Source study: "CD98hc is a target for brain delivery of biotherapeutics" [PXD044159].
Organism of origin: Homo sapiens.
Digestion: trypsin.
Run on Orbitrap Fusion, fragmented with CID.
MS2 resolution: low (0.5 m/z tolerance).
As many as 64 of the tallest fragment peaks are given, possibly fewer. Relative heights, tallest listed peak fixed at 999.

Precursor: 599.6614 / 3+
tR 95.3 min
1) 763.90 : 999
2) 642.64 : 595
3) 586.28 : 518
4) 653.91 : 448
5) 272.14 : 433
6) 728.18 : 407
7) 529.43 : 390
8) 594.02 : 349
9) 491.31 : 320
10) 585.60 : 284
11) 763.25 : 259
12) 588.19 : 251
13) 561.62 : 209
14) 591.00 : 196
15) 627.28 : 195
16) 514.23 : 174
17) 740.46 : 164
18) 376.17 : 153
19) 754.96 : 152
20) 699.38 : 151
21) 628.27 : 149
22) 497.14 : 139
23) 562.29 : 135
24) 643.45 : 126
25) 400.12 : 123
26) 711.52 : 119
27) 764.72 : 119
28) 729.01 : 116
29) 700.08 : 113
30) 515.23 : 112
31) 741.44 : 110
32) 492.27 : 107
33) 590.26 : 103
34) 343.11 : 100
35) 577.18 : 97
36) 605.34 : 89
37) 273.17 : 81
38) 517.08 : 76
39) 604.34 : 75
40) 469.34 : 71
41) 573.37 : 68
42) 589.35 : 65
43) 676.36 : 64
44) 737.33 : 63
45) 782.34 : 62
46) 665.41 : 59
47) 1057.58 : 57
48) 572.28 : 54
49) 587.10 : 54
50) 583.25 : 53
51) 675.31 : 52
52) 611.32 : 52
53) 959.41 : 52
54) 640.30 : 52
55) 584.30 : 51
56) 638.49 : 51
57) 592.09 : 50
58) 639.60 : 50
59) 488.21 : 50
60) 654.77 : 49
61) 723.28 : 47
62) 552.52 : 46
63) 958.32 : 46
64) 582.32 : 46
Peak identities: 272.14 is y2, 343.11 is y3, 400.12 is y4, 514.23 is y5, 529.43 is b9 2+, 586.28 is b4, 587.10 is b4 M+1, 594.02 is precursor-H2O 3+, 627.28 is y6, 642.64 is b11 2+, 699.38 is b5, 728.18 is b13 2+, 740.46 is y7, 763.90 is b14 2+, 958.32 is b8, 1057.58 is b9
Leading candidate: [TMT6plex]-DPSGLSGDVLINGAPR (almost certain)
Formula: C74[13C]4H130N21[15N]O26
Share of listed intensity explained: 47%
Bonds covered: 9 of 15
Taxon: Homo sapiens
Neutral mass: 1795.962 Da
Residues whose order the peaks leave open: D1-G4, S6-D8, P15-R16